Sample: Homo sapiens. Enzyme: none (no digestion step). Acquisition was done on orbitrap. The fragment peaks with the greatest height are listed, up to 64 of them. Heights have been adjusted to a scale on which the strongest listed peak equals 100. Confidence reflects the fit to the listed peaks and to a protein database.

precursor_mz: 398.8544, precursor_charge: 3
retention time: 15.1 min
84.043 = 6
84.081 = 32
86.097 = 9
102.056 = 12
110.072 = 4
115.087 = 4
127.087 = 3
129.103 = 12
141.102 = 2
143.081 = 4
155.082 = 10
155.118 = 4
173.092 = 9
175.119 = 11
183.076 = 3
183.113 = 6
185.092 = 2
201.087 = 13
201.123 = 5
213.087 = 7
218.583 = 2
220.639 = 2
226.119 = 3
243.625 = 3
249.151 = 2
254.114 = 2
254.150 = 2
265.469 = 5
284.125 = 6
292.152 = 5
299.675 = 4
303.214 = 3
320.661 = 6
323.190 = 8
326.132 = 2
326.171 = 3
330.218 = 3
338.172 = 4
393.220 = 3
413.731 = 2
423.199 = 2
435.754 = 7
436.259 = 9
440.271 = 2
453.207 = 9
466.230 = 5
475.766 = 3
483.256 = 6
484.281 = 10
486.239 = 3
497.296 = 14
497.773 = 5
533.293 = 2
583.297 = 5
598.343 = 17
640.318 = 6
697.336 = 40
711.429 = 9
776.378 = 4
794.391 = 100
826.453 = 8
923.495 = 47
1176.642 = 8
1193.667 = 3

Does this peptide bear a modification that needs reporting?
Negative.

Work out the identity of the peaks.
84.043 is imm(E-H2O), 102.056 is a1, 110.072 is imm(H), 115.087 is internal AA-CO, 127.087 is internal PG-CO, 143.081 is internal AA, 155.082 is internal PG, 173.092 is a2, 175.119 is y1, 183.076 is b2-H2O, 201.087 is b2, 243.625 is y4(2+), 254.114 is b3-H2O, 284.125 is internal EPG, 292.152 is y5(2+), 320.661 is y6(2+), 486.239 is y4, 583.297 is y5, 640.318 is y6, 697.336 is y7, 776.378 is y8-H2O, 794.391 is y8

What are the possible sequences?
EAAEPGGPHSSR [99%]
Likely also present: KAAPDITGHKR (3+), giving 303.214 is y2, 440.271 is y3, 483.256 is b5, 497.296 is y4, 598.343 is y5, 711.429 is y6, 826.453 is y7